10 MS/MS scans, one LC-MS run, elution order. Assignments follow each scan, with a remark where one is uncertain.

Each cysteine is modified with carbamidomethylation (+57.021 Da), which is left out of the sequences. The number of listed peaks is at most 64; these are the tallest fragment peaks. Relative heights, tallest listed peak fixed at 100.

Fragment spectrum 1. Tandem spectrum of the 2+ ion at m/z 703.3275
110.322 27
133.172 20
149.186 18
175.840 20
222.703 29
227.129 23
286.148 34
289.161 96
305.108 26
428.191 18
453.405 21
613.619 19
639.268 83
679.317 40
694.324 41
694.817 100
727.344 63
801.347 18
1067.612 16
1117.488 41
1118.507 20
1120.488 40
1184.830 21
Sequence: REPATGDNFENR
Reliability: low
Peak labels: {"694.817": "precursor-17^2", "289.161": "y2", "727.344": "b7", "694.324": "precursor-18^2", "1117.488": "b10", "679.317": "y5", "1120.488": "y10", "286.148": "b2"}

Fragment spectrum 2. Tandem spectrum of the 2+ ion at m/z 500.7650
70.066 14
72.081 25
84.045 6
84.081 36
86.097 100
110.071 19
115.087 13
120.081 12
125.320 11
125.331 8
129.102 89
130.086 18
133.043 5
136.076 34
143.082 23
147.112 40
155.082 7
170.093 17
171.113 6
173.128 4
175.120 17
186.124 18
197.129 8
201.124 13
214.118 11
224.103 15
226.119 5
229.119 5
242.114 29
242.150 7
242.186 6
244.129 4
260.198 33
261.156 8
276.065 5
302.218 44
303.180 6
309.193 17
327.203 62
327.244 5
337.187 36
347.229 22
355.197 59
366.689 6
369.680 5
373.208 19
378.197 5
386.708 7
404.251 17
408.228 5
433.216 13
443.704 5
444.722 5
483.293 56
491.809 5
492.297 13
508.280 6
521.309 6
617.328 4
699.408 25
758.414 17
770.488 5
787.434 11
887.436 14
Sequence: IDNHLFNK
Reliability: high
Intensity explained: 32% | Source protein: 1-phosphatidylinositol-5-phosphate 4-kinase (PSYICH_LOCUS12686, A0A9P0D5T8)
Peak labels: {"86.097": "imm(L/I)", "129.102": "y1-18", "147.112": "y1", "84.081": "imm(K-17)", "110.071": "imm(H)", "130.086": "y1-17", "887.436": "y7", "201.124": "a2", "120.081": "imm(F)", "261.156": "y2", "386.708": "y6^2", "521.309": "y4", "378.197": "y6-17^2", "229.119": "b2", "408.228": "y3", "244.129": "y2-17"}

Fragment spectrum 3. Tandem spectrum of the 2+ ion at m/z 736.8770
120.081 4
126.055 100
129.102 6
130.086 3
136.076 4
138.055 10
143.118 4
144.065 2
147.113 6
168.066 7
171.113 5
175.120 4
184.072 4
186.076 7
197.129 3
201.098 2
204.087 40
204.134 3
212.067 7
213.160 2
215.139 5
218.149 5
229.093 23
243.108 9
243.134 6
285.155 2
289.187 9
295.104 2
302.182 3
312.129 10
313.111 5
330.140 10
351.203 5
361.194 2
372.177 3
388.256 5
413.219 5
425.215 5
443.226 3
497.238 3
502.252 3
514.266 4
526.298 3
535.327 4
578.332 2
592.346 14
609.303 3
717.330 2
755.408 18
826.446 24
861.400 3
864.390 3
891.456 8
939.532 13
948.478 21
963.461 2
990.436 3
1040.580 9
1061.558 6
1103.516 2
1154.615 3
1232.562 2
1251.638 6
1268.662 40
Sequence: no reliable match
Some peaks fit a peptide that may have been co-isolated: IEELEEEVEAER (2+), giving y1 175.120, b2 243.134, b3 372.177, y7 861.400, y8 990.436, y9 1103.516, y10 1232.562

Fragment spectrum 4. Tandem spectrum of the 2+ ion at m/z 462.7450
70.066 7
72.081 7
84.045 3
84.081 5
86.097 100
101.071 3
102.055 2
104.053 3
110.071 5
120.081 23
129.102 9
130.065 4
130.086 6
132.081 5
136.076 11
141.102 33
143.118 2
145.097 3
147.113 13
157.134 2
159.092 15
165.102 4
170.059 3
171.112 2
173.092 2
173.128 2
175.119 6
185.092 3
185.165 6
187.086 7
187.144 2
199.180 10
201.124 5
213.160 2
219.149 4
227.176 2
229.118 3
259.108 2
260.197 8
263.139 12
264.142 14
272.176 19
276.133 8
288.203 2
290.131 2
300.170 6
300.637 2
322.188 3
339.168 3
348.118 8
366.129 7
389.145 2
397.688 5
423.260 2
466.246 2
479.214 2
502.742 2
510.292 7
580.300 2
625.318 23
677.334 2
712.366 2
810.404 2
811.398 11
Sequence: LWDSYIK
Reliability: high
Intensity explained: 54% | Source protein: Pre-mRNA-processing factor 39 (PSYICH_LOCUS14912, A0A9P0D548)
Peak labels: {"86.097": "imm(L/I)", "625.318": "y5", "272.176": "a2", "159.092": "imm(W)", "147.113": "y1", "136.076": "imm(Y)", "811.398": "y6", "129.102": "y1-18", "348.118": "internal DSY-18", "260.197": "y2", "366.129": "internal DSY", "510.292": "y4", "130.086": "y1-17", "300.170": "b2", "84.081": "imm(K-17)", "397.688": "y6-17^2", "423.260": "y3", "479.214": "internal DSYI", "389.145": "internal WDS"}

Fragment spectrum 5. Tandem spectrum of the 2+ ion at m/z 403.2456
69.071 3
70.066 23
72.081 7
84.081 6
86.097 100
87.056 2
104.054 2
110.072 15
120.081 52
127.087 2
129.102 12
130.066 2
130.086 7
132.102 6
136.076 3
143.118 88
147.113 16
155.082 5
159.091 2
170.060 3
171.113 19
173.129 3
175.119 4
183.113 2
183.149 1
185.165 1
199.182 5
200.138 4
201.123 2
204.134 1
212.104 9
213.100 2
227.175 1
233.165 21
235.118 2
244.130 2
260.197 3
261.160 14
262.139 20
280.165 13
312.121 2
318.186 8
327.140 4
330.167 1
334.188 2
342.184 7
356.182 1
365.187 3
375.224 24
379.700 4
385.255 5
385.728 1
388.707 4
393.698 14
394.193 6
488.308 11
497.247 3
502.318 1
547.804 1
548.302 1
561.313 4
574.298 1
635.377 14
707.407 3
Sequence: AVFEVIK
Reliability: low
Peak labels: {"86.097": "imm(L/I)", "143.118": "a2", "120.081": "imm(F)", "171.113": "b2", "147.113": "y1", "635.377": "y5", "129.102": "y1-18", "488.308": "y4", "130.086": "y1-17", "72.081": "imm(V)", "84.081": "imm(K-17)", "260.197": "y2"}

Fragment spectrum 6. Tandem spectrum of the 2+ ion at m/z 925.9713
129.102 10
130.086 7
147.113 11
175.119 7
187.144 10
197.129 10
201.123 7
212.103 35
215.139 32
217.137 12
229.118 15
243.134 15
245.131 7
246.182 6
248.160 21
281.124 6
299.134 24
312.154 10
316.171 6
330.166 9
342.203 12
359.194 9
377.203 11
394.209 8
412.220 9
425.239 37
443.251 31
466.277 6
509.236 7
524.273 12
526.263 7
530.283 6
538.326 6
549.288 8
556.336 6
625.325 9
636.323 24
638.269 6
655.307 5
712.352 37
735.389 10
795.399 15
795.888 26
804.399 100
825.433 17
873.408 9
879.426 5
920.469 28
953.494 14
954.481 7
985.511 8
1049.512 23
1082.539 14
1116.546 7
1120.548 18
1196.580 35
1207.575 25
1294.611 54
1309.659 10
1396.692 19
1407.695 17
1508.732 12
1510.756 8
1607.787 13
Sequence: unassigned

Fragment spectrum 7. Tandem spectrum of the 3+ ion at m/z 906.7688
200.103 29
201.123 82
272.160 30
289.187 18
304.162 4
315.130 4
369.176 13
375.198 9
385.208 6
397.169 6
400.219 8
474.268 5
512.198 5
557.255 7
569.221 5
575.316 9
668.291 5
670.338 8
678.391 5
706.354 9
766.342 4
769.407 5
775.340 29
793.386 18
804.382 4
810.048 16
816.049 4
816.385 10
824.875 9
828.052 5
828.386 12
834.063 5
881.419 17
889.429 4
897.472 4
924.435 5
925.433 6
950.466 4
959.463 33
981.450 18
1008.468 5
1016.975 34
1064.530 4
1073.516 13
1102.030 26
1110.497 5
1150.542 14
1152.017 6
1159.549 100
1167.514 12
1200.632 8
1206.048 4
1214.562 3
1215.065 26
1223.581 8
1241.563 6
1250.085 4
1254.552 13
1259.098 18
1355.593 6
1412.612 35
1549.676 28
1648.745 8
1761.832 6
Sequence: unidentified

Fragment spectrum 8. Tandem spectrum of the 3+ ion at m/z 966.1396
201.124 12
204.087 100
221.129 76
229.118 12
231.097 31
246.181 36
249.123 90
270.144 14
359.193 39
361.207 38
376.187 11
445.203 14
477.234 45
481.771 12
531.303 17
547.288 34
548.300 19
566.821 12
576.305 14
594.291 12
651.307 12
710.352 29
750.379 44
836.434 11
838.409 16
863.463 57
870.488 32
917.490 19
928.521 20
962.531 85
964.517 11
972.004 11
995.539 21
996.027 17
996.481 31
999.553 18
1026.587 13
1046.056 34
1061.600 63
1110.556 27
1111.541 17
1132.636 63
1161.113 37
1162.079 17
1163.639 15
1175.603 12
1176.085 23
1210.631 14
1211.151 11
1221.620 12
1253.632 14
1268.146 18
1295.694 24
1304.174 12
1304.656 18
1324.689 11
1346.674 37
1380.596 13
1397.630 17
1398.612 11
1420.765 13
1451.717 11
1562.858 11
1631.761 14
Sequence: no confident match

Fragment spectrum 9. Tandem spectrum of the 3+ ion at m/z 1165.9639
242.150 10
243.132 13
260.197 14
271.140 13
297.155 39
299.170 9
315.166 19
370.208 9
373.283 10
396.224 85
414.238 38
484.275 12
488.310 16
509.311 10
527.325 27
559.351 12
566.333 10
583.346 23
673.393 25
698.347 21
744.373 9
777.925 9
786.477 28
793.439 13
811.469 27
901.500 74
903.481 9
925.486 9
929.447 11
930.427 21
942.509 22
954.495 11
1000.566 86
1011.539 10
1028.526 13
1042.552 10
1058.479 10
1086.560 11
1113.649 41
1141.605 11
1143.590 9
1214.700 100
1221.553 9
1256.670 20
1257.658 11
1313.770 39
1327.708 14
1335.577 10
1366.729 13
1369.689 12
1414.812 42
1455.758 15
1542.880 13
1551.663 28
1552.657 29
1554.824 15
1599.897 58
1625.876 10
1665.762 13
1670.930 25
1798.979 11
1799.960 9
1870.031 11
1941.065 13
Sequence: no confident match

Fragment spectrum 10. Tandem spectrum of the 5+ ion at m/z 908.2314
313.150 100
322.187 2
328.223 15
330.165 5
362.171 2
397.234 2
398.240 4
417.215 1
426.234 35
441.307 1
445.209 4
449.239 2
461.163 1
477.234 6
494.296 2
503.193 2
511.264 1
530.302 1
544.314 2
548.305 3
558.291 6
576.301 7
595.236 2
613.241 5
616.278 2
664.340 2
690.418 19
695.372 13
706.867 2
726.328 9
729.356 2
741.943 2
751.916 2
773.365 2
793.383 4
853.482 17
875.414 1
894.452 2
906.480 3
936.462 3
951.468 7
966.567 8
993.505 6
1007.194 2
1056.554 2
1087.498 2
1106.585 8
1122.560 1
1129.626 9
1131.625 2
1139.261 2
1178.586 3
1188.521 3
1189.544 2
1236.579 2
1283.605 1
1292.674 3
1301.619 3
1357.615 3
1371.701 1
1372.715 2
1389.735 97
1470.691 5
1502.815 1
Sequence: no peptide assigned

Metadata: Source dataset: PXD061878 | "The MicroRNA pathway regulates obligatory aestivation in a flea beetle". Sample: Psylliodes chrysocephalus. Sample details: material: whole body, adult females (pool of 4). The protein sample was treated with trypsin for digestion. Setup: Q Exactive, HCD.